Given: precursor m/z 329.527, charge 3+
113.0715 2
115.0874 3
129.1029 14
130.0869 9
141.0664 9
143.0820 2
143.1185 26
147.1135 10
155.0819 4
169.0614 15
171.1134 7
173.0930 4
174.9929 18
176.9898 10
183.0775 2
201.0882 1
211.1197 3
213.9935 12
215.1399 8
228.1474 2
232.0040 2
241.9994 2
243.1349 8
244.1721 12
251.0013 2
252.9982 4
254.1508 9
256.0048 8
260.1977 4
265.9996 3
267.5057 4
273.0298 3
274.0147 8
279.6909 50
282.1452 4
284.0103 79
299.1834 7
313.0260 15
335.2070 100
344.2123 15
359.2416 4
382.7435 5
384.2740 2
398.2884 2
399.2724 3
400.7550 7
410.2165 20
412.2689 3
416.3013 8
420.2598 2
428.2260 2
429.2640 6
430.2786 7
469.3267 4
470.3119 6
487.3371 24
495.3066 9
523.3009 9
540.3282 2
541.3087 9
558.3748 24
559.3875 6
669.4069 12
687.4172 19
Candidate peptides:
1. EGLEAARLK (confidence 99%)
Modifications: none
Elemental formula: C42H75N13O14
Bonds covered: 8 of 8
Measured neutral mass: 985.559 Da
Order taken from the database: none
Annotation: 115.09 int(AA-CO) | 129.10 y1-H2O | 130.09 y1-NH3 | 143.08 int(AA) | 143.12 int(GL-CO) | 147.11 y1 | 169.06 b2-H2O | 171.11 int(GL) | 173.09 int(EA-CO) | 183.08 int(EA-H2O) | 201.09 int(EA) | 215.14 int(LE-CO) | 228.15 int(AR) | 243.13 int(LE) | 244.17 y4(2+) | 260.20 y2 | 267.51 y7(3+) | 279.69 y5(2+) | 282.15 b3-H2O | 299.18 int(AAR) | 335.21 y6-H2O(2+) | 344.21 y6(2+) | 398.29 y3-H2O | 399.27 y3-NH3 | 400.76 y7(2+) | 412.27 int(AARL) | 416.30 y3 | 420.26 y8-H2O(2+) | 428.23 int(EAAR) | 429.26 y8(2+) | 469.33 y4-H2O | 470.31 y4-NH3 | 487.34 y4 | 558.37 y5 | 669.41 y6-H2O | 687.42 y6

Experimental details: Material from Homo sapiens was analysed. Proteins were digested with trypsin. For these spectra the fragmentation method was HCD.